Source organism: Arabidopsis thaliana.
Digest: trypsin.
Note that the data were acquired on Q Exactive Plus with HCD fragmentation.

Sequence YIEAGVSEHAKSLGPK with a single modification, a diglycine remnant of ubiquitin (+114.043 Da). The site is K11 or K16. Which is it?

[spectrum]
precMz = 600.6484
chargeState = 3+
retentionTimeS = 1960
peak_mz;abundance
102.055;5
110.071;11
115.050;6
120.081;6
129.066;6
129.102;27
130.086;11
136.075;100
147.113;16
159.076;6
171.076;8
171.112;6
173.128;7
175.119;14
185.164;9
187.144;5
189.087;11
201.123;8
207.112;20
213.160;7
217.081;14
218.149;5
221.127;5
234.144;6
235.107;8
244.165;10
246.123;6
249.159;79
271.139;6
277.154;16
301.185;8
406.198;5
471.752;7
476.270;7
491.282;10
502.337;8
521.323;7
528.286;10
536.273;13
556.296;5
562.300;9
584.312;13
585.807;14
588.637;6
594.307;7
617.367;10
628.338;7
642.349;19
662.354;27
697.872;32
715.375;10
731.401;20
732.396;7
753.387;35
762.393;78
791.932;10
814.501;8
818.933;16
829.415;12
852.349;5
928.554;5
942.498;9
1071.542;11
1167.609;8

The site that agrees with y1 at 147.113, y2 at 244.165 and y3 at 301.185 is K11 and not K16. The modified site is K11, giving YIEAGVSEHAK[+114.0429]SLGPK.

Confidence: 99%
Peaks accounted for: 147.113 -> y1 | 244.165 -> y2 | 301.185 -> y3 | 476.270 -> y8++ | 1167.609 -> y10 | 584.312 -> y10++ | 662.354 -> y12++ | 697.872 -> y13++ | 762.393 -> y14++ | 818.933 -> y15++ | 277.154 -> b2 | 406.198 -> b3 | 129.102 -> y1-H2O | 130.086 -> y1-NH3 | 753.387 -> y14-H2O++ | 249.159 -> a2 | 129.066 -> int. AG | 171.112 -> int. LG | 173.128 -> int. SL-CO | 189.087 -> int. SE-CO | 201.123 -> int. SL | 217.081 -> int. SE | 102.055 -> imm. E | 110.071 -> imm. H | 136.075 -> imm. Y